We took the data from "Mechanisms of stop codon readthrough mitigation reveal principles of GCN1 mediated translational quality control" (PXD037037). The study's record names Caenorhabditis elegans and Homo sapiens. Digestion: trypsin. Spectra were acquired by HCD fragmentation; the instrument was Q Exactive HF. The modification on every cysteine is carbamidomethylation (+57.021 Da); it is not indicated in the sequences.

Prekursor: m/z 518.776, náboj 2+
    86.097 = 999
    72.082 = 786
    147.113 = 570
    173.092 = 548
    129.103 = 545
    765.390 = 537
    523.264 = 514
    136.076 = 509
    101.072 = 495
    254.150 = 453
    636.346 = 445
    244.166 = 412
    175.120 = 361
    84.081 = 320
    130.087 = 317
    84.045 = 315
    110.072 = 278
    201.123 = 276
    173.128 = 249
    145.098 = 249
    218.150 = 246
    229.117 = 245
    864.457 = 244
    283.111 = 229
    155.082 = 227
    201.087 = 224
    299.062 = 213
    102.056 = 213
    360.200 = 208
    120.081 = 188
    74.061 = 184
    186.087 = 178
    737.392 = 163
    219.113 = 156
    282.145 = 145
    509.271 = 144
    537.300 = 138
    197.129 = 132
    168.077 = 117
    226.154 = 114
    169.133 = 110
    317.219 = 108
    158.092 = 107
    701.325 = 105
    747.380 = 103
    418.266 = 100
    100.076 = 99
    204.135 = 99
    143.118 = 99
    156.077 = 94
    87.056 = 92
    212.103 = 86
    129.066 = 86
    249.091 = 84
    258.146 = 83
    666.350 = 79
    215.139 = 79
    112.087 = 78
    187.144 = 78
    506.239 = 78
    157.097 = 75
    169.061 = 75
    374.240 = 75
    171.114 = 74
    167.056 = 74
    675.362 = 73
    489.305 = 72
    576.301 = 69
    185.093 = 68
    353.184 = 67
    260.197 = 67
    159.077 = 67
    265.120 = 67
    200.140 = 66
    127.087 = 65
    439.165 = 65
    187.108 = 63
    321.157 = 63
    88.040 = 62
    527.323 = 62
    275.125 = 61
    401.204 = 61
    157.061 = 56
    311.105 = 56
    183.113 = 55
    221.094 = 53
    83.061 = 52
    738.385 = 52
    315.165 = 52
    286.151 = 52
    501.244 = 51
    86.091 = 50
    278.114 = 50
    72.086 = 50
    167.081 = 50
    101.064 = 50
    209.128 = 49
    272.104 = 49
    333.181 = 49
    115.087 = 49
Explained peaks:
175.120	y1 +R
360.200	y3 +GQ
523.264	y4 +Y
636.346	y5 +I
765.390	y6 +E
864.457	y7 +V
173.092	b2 +AT
401.204	b4 +VE
158.092	y1-NH3
286.151	y2-NH3
506.239	y4-NH3
747.380	y6-H2O
155.082	b2-H2O
254.150	b3-H2O
145.098	a2
244.166	a3
173.128	int(TV-CO)
183.113	int(TV-H2O)
186.087	int(GQ)
201.123	int(TV)
221.094	int(YG)
229.117	int(VE)
72.082	Imm-V
74.061	Imm-T
84.045	Imm-E-H2O
86.097	Imm-L/I
101.072	Imm-Q
102.056	Imm-E
112.087	Imm-R-NH3
136.076	Imm-Y
Assignment: ATVEIYGQR
Est. probability: 99%
Modified residues: none
Formula: C45H73N13O15
Calculated mass: 1035.5349 Da
Explained intensity: 54%
Cleavages seen: 6 of 8
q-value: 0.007
Organism: Caenorhabditis elegans
Neutral mass: 1035.537 Da
Stretches of unproven order: A1-T2, G7-Q8